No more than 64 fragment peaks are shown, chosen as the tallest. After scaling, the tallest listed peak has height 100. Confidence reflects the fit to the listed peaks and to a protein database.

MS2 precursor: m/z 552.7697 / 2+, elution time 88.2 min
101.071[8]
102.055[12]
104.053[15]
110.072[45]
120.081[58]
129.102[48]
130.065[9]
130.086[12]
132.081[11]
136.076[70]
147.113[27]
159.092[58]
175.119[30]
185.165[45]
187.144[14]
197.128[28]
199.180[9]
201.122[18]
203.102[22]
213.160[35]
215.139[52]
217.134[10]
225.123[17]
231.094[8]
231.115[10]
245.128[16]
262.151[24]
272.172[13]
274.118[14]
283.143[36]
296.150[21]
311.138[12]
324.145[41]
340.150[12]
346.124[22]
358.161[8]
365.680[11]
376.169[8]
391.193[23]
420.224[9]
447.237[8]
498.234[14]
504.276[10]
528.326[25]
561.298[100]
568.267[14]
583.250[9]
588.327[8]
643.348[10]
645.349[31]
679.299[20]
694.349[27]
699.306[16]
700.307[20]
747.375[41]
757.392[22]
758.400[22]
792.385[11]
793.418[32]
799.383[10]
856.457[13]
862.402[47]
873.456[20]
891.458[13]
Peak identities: [(175.12, "y1 +R"), (262.15, "y2 +S"), (391.19, "y3 +E"), (504.28, "y4 +I"), (561.30, "y5 +G"), (747.38, "y6 +W"), (862.40, "y7 +D"), (358.16, "b3 +ELD"), (245.13, "y2-17"), (365.68, "y6-17(2+)"), (225.12, "b2-18"), (340.15, "b3-18"), (583.25, "b5-18"), (102.06, "a1"), (215.14, "a2"), (159.09, "imm(W)")]
Proposed peptide: ELDWGIESR
Confidence: 99%
Other candidates: n/a
Modifications: none
Calculated mass: 1103.5247 Da
Error: +0.1 ppm
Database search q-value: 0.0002
Source protein: Caspase recruitment domain-containing protein 19 (Card19, Q9D1I2)
Taxon: Mus musculus
Neutral mass: 1103.525 Da
Another precursor seems to contribute: HWPFMVVNDAGRPK, 3+, precursor 551.95. Ions: y1 147.11, b2 324.15, y5 528.33, b4 568.27, y6 643.35, b5 699.31, y7 757.39, y8 856.46

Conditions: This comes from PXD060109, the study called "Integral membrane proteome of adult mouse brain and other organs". Biological source: Mus musculus. Sample details: genotype: wild type; material: lung; extract: integral membrane fraction (carbonate-extracted); time: adult. The proteins underwent trypsin digestion.